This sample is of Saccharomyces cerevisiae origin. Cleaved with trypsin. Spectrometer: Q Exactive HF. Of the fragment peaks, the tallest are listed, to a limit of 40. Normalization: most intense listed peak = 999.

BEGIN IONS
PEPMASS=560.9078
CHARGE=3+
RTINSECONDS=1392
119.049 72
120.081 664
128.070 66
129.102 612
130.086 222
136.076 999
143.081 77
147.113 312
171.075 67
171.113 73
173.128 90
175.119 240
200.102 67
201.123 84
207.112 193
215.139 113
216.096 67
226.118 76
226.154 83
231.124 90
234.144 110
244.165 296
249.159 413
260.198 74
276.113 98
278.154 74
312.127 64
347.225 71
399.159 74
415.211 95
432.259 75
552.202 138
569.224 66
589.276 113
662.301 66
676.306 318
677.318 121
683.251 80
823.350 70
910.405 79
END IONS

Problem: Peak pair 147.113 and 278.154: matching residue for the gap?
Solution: Measured gap 131.041 versus residue mass 131.040: a match to methionine (M).

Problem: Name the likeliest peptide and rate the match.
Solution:
- QTHDSMASFSSSHMK, 0.99

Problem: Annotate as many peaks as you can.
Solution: y1+ (147.113), y2+ (278.154), y3+ (415.211), y5+ (589.276), y6+ (676.306), y8+ (910.405), b5+ (569.224), y1-H2O+ (129.102), y1-NH3+ (130.086), b5-NH3+ (552.202), b5-H2O++ (276.113), b6-NH3+ (683.251), int(SSH) (312.127), int(SSSH) (399.159), imm F (120.081)

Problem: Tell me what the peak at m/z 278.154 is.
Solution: The m/z 278.154 peak is y2+, meaning the last 2 residues (MK), charge 1+.

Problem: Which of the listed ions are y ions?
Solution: y1, y2, y3, y5, y6 and y8.

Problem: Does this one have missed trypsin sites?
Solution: No.

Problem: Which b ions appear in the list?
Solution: b5.